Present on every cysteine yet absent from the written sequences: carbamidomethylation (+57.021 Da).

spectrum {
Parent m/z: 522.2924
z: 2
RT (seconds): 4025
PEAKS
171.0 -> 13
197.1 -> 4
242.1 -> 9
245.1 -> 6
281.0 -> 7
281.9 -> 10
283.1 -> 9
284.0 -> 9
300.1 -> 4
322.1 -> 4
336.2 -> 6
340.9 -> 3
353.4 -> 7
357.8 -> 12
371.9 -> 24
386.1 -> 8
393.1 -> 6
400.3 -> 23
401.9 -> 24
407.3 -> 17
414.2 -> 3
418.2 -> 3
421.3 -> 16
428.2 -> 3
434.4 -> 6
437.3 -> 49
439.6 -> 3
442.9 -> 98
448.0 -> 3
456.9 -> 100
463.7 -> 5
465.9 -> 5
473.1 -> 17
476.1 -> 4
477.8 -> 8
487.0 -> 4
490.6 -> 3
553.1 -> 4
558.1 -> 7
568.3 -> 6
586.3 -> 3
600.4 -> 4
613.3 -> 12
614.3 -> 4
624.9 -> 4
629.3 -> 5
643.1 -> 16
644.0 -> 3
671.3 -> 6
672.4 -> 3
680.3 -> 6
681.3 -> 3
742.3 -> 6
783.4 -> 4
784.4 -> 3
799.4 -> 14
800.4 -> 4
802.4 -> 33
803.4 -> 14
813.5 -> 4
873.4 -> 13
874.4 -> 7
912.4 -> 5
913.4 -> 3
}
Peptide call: VAAPHHWLL
Estimated confidence: 99%
Not ruled out: none found
Mods: none
Calculated monoisotopic mass: 1042.5712 Da
Mass error: -0.9 ppm
Explained intensity: 47%
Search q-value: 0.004
Fragment assignments:
- 171.0: b_2
- 242.1: b_3
- 245.1: y_2
- 400.3: b_7++
- 401.9: y_6++
- 437.3: y_7++
- 456.9: b_8++
- 476.1: b_5
- 568.3: y_4
- 613.3: b_6
- 614.3: b_6 isotope
- 799.4: b_7
- 800.4: b_7 isotope
- 802.4: y_6
- 803.4: y_6 isotope
- 873.4: y_7
- 874.4: y_7 isotope
- 912.4: b_8
- 913.4: b_8 isotope

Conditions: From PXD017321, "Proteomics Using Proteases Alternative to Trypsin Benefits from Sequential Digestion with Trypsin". The biological source of the sample is Schizosaccharomyces pombe OY26. Experimental condition: strain: oy26; material: whole cell lysate; extract: in-gel digest with AspN. For digestion, Asp-N was used. How were the spectra acquired? On LTQ Orbitrap Elite, using CID. The fragment scans are low resolution (about ±0.5 m/z).